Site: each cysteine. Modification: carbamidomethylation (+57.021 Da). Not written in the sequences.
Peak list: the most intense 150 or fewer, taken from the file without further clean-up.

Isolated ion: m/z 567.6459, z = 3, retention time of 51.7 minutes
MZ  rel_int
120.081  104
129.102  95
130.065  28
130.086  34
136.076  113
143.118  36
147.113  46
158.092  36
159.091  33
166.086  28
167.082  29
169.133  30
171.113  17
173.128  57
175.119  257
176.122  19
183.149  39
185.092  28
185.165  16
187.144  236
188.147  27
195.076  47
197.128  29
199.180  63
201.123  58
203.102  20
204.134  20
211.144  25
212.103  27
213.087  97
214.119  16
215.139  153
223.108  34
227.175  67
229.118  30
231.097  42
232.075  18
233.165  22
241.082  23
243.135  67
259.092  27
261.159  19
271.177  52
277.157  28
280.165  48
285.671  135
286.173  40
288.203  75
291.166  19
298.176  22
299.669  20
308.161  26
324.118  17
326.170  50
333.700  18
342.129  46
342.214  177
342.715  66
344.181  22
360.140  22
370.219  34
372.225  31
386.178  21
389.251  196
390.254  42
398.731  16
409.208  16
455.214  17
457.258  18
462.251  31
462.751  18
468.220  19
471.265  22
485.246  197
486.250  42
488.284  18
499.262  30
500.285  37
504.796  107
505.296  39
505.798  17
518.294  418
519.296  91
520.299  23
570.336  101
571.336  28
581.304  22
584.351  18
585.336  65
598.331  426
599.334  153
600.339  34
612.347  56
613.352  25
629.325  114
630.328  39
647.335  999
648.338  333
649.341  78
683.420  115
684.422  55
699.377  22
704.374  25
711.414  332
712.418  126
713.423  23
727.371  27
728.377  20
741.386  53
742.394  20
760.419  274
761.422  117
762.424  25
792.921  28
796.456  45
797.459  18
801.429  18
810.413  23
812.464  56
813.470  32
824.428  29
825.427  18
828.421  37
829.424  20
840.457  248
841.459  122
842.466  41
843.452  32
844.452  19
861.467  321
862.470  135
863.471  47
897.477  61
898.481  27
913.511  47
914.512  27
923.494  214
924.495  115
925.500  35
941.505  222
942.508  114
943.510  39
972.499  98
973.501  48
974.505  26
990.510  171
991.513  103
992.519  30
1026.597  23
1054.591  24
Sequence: VNRDLIETIEETLR
Probability: 99%
Error: +3.2 ppm | Matched intensity: 78% | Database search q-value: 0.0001 | From protein: Toxic anion resistance family protein (Cst_c05840, L7VM90) | Protein positions: 324-337 | Residues whose order the peaks leave open: none
Ions assigned: 175.119 (y1); 288.203 (y2); 389.251 (y3); 518.294 (y4); 647.335 (y5); 760.419 (y6); 861.467 (y7); 990.510 (y8); 801.429 (y13 2+); 214.119 (b2); 370.219 (b3); 485.246 (b4); 598.331 (b5); 299.669 (b5 2+); 711.414 (b6); 840.457 (b7); 941.505 (b8); 1054.591 (b9); 158.092 (y1-NH3); 271.177 (y2-NH3); 372.225 (y3-NH3); 500.285 (y4-H2O); 629.325 (y5-H2O); 843.452 (y7-H2O); 972.499 (y8-H2O); 792.921 (y13-NH3 2+); 468.220 (b4-NH3); 581.304 (b5-NH3); 923.494 (b8-H2O); 462.251 (b8-H2O 2+); 570.336 (a5); 683.420 (a6); 812.464 (a7); 913.511 (a8); 1026.597 (a9); 187.144 (int(TI-CO)); 197.128 (int(TI-H2O)); 199.180 (int(LI-CO)); 201.123 (int(DL-CO)); 203.102 (int(ET-CO)); 213.087 (int(ET-H2O)); 215.139 (int(TI)); 227.175 (int(LI)); 229.118 (int(DL)); 231.097 (int(ET)); 241.082 (int(EE-H2O)); 243.135 (int(IE)); 259.092 (int(EE)); 326.170 (int(IET-H2O)); 342.129 (int(EET-H2O)); 344.181 (int(IET)); 360.140 (int(EET)); 386.178 (int(NRD)); 499.262 (int(NRDL)); 176.122 (y1 13C); 188.147 (int(TI-CO) 13C); 390.254 (y3 13C); 462.751 (b8-H2O 2+ 13C); 486.250 (b4 13C); 519.296 (y4 13C); 520.299 (y4 13C2); 571.336 (a5 13C); 599.334 (b5 13C); 600.339 (b5 13C2); 630.328 (y5-H2O 13C); 648.338 (y5 13C); 649.341 (y5 13C2); 684.422 (a6 13C); 712.418 (b6 13C); 713.423 (b6 13C2); 761.422 (y6 13C); 762.424 (y6 13C2); 813.470 (a7 13C); 841.459 (b7 13C); 842.466 (b7 13C2); 844.452 (y7-H2O 13C); 862.470 (y7 13C); 863.471 (y7 13C2); 914.512 (a8 13C); 924.495 (b8-H2O 13C); 925.500 (b8-H2O 13C2); 942.508 (b8 13C); 943.510 (b8 13C2); 973.501 (y8-H2O 13C); 974.505 (y8-H2O 13C2); 991.513 (y8 13C); 992.519 (y8 13C2)

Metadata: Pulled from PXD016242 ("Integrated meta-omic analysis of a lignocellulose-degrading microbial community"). Experimental condition: organism: SEM1b microbial consortium (Ruminiclostridium thermocellum, Coprothermobacter proteolyticus, Methanothermobacter thermautotrophicus and others); material: cells from culture; medium: spruce cellulose medium; time: 23 h. Cleavage enzyme: trypsin. Setup: Q Exactive, HCD.